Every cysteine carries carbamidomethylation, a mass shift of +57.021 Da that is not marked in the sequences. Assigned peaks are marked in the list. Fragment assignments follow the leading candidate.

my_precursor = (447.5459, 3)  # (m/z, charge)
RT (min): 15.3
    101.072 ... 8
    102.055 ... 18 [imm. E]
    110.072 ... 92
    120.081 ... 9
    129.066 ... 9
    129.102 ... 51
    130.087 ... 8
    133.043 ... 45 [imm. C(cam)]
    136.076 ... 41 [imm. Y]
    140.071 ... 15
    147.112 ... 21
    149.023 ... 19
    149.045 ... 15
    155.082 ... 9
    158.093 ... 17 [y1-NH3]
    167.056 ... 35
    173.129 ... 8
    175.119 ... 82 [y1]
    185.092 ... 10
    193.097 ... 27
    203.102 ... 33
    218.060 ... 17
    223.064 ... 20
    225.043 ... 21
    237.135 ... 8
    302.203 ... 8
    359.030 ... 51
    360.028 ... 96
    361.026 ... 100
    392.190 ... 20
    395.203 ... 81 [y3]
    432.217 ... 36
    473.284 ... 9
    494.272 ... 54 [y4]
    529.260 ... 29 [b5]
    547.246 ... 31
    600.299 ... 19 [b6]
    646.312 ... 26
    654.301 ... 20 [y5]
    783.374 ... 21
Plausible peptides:
1. KGVEDASCVGYR - very strong
Elemental formula: C55H89N17O20S; Theoretical neutral mass: 1339.6190 Da; Error: -2.4 ppm; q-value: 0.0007; Protein's organism: Phaeodactylum tricornutum; Observed mass: 1339.616 Da

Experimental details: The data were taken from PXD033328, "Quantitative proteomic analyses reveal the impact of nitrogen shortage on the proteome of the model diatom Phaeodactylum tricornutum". Sample species: Phaeodactylum tricornutum. Experimental condition: strain: Pt1 CCMP2561; material: cells; time: 7 days. Peptides were generated by digestion with trypsin. The instrument was Q Exactive HF, and the fragmentation method was HCD.